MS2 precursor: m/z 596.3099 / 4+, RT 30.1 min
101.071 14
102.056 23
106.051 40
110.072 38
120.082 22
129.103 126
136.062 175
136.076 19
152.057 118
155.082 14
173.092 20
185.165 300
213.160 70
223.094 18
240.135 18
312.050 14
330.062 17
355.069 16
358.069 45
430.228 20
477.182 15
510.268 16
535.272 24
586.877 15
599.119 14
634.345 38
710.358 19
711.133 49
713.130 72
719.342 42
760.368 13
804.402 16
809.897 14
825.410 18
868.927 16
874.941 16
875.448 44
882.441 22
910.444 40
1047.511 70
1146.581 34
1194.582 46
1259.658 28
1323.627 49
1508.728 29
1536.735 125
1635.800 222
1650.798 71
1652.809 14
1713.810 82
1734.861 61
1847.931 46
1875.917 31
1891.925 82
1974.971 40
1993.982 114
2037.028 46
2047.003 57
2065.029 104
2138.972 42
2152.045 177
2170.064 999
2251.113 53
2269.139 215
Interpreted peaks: imm(E) 102.056; y1 106.051; imm(H) 110.072; imm(F) 120.082; internal TA-H2O 155.082; internal TA 173.092; a2 185.165; b2 213.160; internal KETA 430.228; y5 535.272; y6 634.345; b14 2+ 825.410; b15 2+ 874.941; b11 1259.658; b16 1847.931; y18-H2O 2065.029; y19-H2O 2152.045; y19 2170.064; y20-H2O 2251.113; y20 2269.139
Assignment: LVSEARKNSHHFENVVKETAS
Estimated confidence: very likely
Modified residues: none
Error: +0.7 ppm
Bonds covered: 7 of 20
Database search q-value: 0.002
Species: Mus musculus
Precursor neutral mass: 2381.210 Da

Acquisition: The sample material stems from Mus musculus. Sample details: extract: 80% acetonitrile supernatant, HLB solid phase extraction, reduced and alkylated peptides. Data were acquired on peptides that had not been treated with a protease. Spectra were acquired on Q Exactive.